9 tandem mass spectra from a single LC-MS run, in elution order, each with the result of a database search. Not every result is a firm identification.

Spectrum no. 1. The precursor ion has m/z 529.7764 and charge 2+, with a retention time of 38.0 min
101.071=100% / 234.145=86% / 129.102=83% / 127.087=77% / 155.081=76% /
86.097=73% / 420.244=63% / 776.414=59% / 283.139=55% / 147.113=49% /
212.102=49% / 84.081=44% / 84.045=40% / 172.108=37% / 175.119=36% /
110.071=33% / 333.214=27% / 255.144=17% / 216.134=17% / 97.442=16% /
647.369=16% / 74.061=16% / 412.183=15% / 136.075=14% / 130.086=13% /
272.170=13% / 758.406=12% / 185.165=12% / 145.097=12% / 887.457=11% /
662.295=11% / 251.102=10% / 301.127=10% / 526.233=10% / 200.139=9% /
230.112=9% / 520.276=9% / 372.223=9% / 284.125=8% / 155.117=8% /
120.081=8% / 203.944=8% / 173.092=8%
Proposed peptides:
#1 [Delta:H(2)C(2)]-AGQENISVSK (probable)
Observed mass: 1057.538 Da
Peak identities: 84.045 [imm. E-H2O]; 84.081 [imm. K-NH3]; 86.097 [imm. L/I]; 101.071 [imm. Q]; 127.087 [a2]; 129.102 [y1-H2O]; 130.086 [y1-NH3]; 147.113 [y1]; 155.081 [b2]; 216.134 [y2-H2O]; 234.145 [y2]; 255.144 [a3]; 283.139 [b3]; 333.214 [y3]; 412.183 [b4]; 420.244 [y4]; 647.369 [y6]; 758.406 [y7-H2O]; 776.414 [y7]

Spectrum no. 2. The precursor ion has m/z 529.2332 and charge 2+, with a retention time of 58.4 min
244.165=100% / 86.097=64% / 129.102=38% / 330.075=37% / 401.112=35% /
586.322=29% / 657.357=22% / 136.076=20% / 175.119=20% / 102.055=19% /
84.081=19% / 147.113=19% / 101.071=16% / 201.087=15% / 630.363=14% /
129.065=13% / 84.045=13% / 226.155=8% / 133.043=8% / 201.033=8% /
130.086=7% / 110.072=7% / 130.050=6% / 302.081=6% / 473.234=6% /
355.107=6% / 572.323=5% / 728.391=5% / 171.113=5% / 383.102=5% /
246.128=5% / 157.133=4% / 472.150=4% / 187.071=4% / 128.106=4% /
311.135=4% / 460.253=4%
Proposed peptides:
#1 C[Pyro-carbamidomethyl]GEAALNDPK (favoured)
Observed mass: 1056.452 Da
Peak identities: 84.045 [imm. E-H2O]; 84.081 [imm. K-NH3]; 86.097 [imm. L/I]; 102.055 [imm. E]; 129.102 [y1-H2O]; 130.086 [y1-NH3]; 147.113 [y1]; 187.071 [int(GE)]; 201.033 [b2]; 201.087 [int(EA)]; 226.155 [y2-H2O]; 244.165 [y2]; 302.081 [a3]; 330.075 [b3]; 383.102 [b4-H2O]; 401.112 [b4]; 472.150 [b5]; 473.234 [y4]; 586.322 [y5]; 657.357 [y6]; 728.391 [y7]

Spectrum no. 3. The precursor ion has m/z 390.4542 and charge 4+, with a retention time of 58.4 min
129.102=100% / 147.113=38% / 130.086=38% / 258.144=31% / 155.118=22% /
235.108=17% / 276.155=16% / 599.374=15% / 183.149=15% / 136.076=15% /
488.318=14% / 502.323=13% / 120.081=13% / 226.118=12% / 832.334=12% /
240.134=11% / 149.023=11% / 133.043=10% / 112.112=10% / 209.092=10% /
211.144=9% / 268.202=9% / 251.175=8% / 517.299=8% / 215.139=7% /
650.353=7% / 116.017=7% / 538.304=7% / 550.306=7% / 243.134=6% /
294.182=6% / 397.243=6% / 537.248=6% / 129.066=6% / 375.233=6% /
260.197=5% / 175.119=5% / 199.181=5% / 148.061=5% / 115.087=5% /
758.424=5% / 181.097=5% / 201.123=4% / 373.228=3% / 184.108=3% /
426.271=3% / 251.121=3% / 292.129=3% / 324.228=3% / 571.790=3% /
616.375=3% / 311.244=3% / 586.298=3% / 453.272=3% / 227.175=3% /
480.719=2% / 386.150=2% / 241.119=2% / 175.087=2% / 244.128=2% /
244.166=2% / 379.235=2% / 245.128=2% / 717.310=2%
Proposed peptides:
#1 [Delta:H(2)C(2)]-LKEC[Carbamidomethyl]C[Carbamidomethyl]DKPLLEK (probable)
Observed mass: 1557.788 Da
Peak identities: 112.112 [a1]; 129.102 [y1-H2O]; 130.086 [y1-NH3]; 133.043 [imm. C(cam)]; 147.113 [y1]; 251.175 [b2-NH3]; 258.144 [y2-H2O]; 268.202 [b2]; 276.155 [y2]; 324.228 [int(PLL)]; 379.235 [b3-H2O]; 397.243 [b3]; 453.272 [int(PLLE)]; 480.719 [b7²⁺]; 502.323 [y4]; 599.374 [y5]; 717.310 [b5]; 832.334 [b6]

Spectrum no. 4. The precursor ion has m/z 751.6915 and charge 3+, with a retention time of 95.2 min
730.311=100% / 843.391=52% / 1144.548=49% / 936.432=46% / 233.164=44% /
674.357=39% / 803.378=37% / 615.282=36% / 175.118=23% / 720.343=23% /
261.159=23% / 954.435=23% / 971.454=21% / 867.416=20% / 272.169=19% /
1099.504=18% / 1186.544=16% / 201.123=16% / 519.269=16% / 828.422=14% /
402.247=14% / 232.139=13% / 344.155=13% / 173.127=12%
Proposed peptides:
#1 [Delta:H(2)C(2)]-NLHQSNFSLSGAQIDDNNPR (favoured)
Observed mass: 2252.053 Da
Peak identities: 173.127 [int(SL-CO)]; 175.118 [y1]; 201.123 [int(SL)]; 272.169 [y2]; 344.155 [int(SGAQ)]; 519.269 [b4]; 615.282 [y5]; 720.343 [b6]; 730.311 [y6]; 843.391 [y7]; 867.416 [b7]; 936.432 [b8-H2O]; 954.435 [b8]; 971.454 [y8]; 1099.504 [y10]; 1186.544 [y11]

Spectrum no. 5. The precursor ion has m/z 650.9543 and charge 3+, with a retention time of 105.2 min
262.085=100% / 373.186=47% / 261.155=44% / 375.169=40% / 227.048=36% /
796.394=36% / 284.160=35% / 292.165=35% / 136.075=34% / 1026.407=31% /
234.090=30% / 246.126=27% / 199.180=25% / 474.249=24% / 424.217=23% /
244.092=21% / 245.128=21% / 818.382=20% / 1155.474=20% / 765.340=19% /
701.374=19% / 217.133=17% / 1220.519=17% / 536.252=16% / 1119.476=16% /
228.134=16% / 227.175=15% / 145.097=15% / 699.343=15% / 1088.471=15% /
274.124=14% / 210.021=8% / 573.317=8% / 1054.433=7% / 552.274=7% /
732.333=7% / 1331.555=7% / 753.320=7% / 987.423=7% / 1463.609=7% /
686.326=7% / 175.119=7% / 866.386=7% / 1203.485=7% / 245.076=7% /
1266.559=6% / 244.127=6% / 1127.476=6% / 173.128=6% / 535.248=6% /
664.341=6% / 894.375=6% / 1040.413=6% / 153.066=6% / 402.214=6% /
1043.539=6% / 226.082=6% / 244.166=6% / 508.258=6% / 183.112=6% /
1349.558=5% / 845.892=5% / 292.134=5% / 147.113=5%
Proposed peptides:
#1 TC[Carbamidomethyl]LLNETGDEPFQYKN + a sodium ion in place of a proton (+21.982 Da) (site open) (probable)
Observed mass: 1949.841 Da
Peak identities: 136.075 [imm. Y]; 199.180 [int(LL-CO)]; 217.133 [int(PF-CO)]; 226.082 [int(NE-H2O)]; 227.175 [int(LL)]; 228.134 [int(LN)]; 234.090 [a2]; 244.092 [int(NE)]; 244.127 [y2-NH3]; 245.128 [int(PF)]; 246.126 [int(C[Carbamidomethyl]L-CO)]; 261.155 [y2]; 262.085 [b2]; 274.124 [int(C[Carbamidomethyl]L)]; 292.165 [int(YK)]; 373.186 [int(PFQ)]; 375.169 [b3]; 424.217 [y3]; 535.248 [y4-NH3]; 536.252 [int(PFQY)]; 552.274 [y4]; 664.341 [int(PFQYK)]; 699.343 [y5]; 796.394 [y6]; 1026.407 [b9]; 1119.476 [y9]; 1203.485 [y10-NH3]; 1220.519 [y10]; 1331.555 [y11-H2O]; 1349.558 [y11]; 1463.609 [y12]

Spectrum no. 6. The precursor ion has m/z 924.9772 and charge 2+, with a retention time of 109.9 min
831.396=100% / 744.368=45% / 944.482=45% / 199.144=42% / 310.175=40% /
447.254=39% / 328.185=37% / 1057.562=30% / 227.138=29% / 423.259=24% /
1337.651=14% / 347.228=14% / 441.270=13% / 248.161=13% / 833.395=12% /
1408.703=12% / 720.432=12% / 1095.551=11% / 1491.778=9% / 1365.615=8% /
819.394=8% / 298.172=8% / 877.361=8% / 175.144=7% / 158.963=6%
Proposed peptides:
#1 [Delta:H(2)C(2)]-SITIANQTNC[Carbamidomethyl]PLYVTK (probable)
Observed mass: 1847.940 Da
Peak identities: 199.144 [a2]; 227.138 [b2]; 248.161 [y2]; 310.175 [b3-H2O]; 328.185 [b3]; 347.228 [y3]; 423.259 [b4-H2O]; 441.270 [b4]; 720.432 [y6]; 1095.551 [y9]; 1337.651 [y11]; 1408.703 [y12]

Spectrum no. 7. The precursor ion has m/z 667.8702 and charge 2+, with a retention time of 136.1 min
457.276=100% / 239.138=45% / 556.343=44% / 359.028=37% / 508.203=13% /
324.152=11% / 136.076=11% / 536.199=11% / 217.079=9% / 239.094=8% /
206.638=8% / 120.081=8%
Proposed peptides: no peptide assigned
Observed mass: 1333.726 Da

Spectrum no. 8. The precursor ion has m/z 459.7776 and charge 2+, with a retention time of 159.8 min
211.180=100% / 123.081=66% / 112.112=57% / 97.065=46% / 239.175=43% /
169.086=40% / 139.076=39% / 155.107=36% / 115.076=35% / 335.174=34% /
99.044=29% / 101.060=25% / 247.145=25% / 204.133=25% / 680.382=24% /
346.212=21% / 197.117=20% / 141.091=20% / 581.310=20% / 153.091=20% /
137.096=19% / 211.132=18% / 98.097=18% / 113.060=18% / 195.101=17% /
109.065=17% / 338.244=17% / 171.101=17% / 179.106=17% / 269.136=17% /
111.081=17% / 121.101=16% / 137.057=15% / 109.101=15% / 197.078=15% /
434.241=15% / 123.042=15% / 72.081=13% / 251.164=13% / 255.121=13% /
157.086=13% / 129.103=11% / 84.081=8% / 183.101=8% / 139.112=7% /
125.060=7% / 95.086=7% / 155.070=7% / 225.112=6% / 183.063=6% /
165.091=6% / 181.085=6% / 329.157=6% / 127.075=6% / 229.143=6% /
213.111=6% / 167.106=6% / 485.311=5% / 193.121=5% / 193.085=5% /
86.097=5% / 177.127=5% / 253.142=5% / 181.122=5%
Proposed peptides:
#1 [Delta:H(2)C(2)]-VLVFVMGK (probable)
Observed mass: 917.541 Da
Peak identities: 72.081 [imm. V]; 84.081 [imm. K-NH3]; 86.097 [imm. L/I]; 98.097 [a1]; 129.103 [y1-H2O]; 204.133 [y2]; 211.180 [a2]; 239.175 [b2]; 335.174 [y3]; 338.244 [b3]; 346.212 [int(VFV)]; 434.241 [y4]; 485.311 [b4]; 581.310 [y5]; 680.382 [y6]

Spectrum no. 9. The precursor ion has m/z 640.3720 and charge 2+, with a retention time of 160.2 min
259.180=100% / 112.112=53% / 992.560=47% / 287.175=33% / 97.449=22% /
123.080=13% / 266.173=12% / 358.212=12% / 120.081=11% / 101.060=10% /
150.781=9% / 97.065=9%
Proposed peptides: no confident match
Observed mass: 1278.729 Da

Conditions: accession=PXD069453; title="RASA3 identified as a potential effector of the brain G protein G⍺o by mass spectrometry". This sample is of Mus musculus origin. Experimental condition: material: whole brain lysate immunoprecipitate; treatment: control IgG IP; extract: gel plug in-gel tryptic digest. Digestion enzyme: trypsin. Acquisition was done on Q Exactive Plus.